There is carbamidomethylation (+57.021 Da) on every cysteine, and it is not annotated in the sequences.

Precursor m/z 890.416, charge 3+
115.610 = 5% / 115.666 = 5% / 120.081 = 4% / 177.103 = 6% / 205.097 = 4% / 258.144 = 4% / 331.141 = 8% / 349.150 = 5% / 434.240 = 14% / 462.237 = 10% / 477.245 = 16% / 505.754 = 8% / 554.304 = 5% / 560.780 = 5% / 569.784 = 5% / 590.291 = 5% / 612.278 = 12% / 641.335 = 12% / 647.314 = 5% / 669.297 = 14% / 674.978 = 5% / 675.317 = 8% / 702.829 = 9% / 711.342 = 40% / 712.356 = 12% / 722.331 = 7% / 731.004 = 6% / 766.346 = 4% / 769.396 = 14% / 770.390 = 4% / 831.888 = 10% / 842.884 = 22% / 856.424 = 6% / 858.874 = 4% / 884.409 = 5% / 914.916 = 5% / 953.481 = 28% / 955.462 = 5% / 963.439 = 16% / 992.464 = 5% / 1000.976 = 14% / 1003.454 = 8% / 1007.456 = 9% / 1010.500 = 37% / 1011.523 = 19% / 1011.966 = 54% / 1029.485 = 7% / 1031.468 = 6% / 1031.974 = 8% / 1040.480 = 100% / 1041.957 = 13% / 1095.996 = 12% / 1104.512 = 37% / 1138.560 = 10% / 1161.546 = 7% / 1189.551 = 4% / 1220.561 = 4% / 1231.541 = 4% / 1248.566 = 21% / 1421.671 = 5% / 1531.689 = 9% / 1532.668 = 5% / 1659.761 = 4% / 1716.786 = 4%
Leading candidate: unidentified
Observed mass: 2668.226 Da

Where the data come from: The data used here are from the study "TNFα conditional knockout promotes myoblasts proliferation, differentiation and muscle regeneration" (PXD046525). The sample comes from Mus musculus. Digestion: trypsin. The peptide ions were fragmented by HCD; the mass spectrometer was Orbitrap Exploris 480.